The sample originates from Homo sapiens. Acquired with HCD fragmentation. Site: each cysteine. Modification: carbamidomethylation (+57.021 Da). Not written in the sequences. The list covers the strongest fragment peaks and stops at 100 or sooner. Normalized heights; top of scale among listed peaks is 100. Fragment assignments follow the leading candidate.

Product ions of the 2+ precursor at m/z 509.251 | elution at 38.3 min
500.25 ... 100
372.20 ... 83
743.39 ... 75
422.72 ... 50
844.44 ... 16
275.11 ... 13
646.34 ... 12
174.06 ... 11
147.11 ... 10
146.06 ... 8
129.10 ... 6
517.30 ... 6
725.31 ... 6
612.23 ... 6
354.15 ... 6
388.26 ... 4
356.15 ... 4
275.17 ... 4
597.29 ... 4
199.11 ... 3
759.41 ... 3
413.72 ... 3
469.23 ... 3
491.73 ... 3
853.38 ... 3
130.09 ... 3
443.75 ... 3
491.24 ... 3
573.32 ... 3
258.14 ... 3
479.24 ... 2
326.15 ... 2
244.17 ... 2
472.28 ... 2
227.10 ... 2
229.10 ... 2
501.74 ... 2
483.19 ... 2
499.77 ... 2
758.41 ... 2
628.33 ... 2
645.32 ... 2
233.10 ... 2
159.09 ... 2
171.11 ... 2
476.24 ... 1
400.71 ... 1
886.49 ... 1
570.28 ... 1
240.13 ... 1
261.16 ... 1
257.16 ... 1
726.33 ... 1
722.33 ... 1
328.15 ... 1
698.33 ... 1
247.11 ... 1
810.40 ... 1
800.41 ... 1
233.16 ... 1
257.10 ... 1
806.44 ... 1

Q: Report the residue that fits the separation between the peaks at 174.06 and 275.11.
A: The step is 101.05; threonine (T) has residue mass 101.05 and matches it.

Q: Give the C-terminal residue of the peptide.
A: The residue is lysine (K).

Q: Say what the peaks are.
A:
y1: 147.11
y2: 275.17
y3: 388.26
y4: 517.30
y5: 646.34
y6: 743.39
y6++: 372.20
y7: 844.44
y7++: 422.72
b1: 174.06
b2: 275.11
y1-H2O: 129.10
y1-NH3: 130.09
y2-H2O: 257.16
y2-NH3: 258.14
y5-H2O: 628.33
y7-H2O++: 413.72
b2-H2O: 257.10
b3-H2O: 354.15
b5-H2O: 612.23
b7-H2O: 853.38
a1: 146.06
a2: 247.11
prec-H2O++: 500.25
int. TP-CO: 171.11
int. TP: 199.11
int. PE: 227.10
int. TPE: 328.15
int. PEE: 356.15
int. PEEL: 469.23
int. PEELQ: 597.29

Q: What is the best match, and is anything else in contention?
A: (+42.01)-MTPEELQK
Confidence: very high, 99%

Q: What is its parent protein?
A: Small nuclear ribonucleoprotein Sm D2 (SNRPD2, P62316), residues 11 to 18.

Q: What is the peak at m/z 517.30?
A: It is y4 at m/z 517.30: the last 4 residues (ELQK), charge 1+.